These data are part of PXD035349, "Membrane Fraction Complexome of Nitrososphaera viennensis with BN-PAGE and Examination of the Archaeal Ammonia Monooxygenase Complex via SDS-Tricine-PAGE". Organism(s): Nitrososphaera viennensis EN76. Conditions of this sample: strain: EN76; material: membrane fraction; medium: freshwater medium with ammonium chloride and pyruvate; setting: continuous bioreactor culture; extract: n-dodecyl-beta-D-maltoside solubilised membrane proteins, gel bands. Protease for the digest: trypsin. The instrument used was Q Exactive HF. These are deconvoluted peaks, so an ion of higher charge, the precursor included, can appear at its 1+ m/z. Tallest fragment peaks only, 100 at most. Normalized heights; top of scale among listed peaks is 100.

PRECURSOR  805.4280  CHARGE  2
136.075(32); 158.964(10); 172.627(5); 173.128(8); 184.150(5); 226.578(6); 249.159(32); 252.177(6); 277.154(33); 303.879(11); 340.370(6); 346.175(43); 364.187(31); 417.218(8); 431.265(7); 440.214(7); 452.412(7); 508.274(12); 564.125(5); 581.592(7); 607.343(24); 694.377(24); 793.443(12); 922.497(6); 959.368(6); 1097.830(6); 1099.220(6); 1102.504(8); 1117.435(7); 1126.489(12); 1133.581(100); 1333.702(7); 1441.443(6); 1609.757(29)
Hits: {"YLSLPNEVSPLYSK": "99%"}
Formula: C75H116N16O23 | Theoretical neutral mass: 1608.8399 Da | Matched intensity: 66% | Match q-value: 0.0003 | Protein: Putative FeS cluster assembly protein sufD (sufD, A0A060HQN8) | Residues: 35-48 | Protein's organism: Nitrososphaera viennensis | Order not shown by the fragments: Y1-L2, P5-N6, P10-K14
Fragment annotation:
- imm(Y), 136.075
- a2, 249.159
- b2, 277.154
- b3-H2O, 346.175
- b3, 364.187
- internal PNEV, 440.214
- y5, 607.343
- y6, 694.377
- y7, 793.443
- y8, 922.497
- y10, 1133.581
- y12, 1333.702